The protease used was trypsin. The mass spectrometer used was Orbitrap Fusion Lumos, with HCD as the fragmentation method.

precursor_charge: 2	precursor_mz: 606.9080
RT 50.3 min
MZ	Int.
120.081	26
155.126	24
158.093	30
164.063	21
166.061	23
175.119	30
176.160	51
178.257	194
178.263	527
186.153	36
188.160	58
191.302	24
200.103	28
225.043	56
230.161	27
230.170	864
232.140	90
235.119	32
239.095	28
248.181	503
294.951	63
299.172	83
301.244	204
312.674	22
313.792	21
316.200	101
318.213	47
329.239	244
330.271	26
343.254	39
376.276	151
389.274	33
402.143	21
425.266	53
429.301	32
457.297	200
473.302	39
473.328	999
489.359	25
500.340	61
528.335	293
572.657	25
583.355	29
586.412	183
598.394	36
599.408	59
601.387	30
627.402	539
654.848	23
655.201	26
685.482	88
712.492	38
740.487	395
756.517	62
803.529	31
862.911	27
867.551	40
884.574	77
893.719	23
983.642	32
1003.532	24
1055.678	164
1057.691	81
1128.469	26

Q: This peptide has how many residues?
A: Residues: 7.

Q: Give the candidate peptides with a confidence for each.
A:
1) [TMT6plex]-VQAVIPK[TMT6plex] - high

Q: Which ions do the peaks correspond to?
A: y1+ +K[TMT6plex] 376.28 | y2+ +P 473.33 | y3+ +I 586.41 | y4+ +V 685.48 | y5+ +A 756.52 | y6+ +Q 884.57 | b1+ +[TMT6plex]-V 329.24 | b2+ +Q 457.30 | b3+ +A 528.34 | b4+ +V 627.40 | b5+ +I 740.49 | y6-NH3+ 867.55 | a1+ 301.24 | a2+ 429.30 | a3+ 500.34 | a4+ 599.41 | a5+ 712.49 | parent-NH3++ 598.39 | int(QA) 200.10 | int(QAV) 299.17 | intact tag 230.17

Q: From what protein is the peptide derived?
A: Pulmonary surfactant-associated protein B (Sftpb, A0A8C2MPV0), residues 209 to 215; number of other genes with the same peptide: 1.